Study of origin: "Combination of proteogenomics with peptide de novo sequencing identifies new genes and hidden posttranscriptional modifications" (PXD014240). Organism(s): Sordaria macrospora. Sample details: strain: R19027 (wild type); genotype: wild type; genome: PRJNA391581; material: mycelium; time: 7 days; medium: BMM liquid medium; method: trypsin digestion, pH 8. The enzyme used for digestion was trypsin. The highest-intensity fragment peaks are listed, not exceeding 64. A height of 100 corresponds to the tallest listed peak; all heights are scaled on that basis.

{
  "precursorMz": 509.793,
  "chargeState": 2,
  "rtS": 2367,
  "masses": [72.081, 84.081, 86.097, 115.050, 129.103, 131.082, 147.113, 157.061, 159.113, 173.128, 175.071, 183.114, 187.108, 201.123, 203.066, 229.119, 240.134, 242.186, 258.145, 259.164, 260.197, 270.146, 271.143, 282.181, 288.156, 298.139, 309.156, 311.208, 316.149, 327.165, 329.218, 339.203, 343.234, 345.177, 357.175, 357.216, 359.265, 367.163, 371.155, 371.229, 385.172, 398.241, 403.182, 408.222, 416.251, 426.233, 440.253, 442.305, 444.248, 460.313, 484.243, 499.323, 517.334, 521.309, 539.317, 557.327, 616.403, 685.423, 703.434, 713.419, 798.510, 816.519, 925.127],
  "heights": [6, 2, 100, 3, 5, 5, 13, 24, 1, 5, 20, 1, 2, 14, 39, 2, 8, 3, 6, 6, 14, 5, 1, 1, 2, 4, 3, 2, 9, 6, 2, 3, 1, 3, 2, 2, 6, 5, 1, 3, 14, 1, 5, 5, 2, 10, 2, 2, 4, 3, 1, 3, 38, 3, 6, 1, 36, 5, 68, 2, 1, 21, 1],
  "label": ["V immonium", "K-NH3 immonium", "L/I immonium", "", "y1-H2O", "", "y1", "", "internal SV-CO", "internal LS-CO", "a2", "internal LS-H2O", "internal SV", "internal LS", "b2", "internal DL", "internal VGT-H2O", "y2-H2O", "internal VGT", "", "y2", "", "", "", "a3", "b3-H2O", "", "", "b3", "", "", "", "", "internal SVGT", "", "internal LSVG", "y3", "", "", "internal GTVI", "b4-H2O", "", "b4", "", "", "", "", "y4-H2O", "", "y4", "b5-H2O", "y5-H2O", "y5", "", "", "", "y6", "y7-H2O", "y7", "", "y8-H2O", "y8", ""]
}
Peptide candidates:
1) SDLSVGTVIK: 0.99
Molecular formula: C44H79N11O16
Calculated mass: 1017.5706 Da
Bond coverage: 8 of 9
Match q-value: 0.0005
Order not shown by the fragments: S1-D2